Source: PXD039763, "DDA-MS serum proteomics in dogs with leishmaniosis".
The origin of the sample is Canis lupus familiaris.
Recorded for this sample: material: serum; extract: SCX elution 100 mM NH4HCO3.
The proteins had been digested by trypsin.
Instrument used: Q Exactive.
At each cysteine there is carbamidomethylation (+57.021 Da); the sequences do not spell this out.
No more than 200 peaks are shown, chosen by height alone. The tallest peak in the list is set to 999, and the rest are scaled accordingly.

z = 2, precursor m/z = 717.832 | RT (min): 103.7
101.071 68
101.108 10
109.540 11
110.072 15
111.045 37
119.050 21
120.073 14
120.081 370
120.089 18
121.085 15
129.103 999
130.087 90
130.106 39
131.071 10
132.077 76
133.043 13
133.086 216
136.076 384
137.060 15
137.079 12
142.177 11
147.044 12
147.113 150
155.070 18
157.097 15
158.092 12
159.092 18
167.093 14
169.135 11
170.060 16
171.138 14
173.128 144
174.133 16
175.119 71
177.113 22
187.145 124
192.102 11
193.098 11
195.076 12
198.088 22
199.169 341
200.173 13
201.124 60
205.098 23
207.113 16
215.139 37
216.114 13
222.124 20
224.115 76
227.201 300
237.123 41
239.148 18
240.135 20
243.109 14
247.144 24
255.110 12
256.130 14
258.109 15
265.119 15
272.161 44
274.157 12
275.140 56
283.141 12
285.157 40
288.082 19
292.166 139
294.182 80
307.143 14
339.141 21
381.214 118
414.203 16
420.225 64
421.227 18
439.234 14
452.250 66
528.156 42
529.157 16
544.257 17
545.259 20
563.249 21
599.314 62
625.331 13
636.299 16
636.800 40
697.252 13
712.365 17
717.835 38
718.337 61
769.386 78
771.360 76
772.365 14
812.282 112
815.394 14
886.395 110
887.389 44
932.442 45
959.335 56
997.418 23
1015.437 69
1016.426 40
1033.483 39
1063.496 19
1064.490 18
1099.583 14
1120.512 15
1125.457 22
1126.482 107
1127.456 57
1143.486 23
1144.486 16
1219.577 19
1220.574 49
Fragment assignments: 147.113 [y1 +K], 294.182 [y2 +F], 381.214 [y3 +S], 452.250 [y4 +A], 599.314 [y5 +F], 771.360 [y7 +GD], 886.395 [y8 +N[Deamidated]], 1015.437 [y9 +E], 1143.486 [y10 +Q], 636.299 [y11(2+) +K], 292.166 [b2 +YK], 420.225 [b3 +Q], 129.103 [y1-H2O], 130.087 [y1-NH3], 997.418 [y9-H2O], 563.249 [y10-H2O(2+)], 274.157 [b2-H2O], 275.140 [b2-NH3], 717.835 [precursor(2+)], 288.082 [internal-N[Deamidated]GD], 101.071 [imm Q], 101.108 [imm K], 120.081 [imm F], 136.076 [imm Y], 121.085 [imm F iso1], 130.106 [y1-H2O iso1], 137.079 [imm Y iso1], 421.227 [b3 iso1], 718.337 [precursor(2+) iso1], 772.365 [y7 iso1], 1144.486 [y10 iso1]
Match: YKQEN[Deamidated]GDFASFK
Probability correct: 98%
Mods: deamidation on N5
Theoretical neutral mass: 1433.6463 Da
Matched intensity: 50%
Cleavages seen: 10 of 11